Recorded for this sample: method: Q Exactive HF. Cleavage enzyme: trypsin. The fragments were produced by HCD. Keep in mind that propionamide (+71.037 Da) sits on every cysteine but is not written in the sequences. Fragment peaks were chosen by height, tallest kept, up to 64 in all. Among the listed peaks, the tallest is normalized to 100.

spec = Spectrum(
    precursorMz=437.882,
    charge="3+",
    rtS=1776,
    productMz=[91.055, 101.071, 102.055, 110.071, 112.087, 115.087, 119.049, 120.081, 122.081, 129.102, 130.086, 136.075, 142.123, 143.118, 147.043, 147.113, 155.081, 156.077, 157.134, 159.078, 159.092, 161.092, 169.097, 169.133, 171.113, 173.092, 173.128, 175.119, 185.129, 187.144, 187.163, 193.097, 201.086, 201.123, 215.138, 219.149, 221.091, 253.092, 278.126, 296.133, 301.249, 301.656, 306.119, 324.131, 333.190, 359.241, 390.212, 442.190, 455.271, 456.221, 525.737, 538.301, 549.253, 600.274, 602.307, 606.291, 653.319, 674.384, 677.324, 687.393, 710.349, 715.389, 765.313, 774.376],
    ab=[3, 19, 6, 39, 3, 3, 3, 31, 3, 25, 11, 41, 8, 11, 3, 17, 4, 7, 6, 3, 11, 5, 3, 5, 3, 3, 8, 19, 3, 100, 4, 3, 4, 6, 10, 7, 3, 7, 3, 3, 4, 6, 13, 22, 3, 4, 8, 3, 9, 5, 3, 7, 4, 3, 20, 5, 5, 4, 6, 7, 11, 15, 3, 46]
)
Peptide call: unknown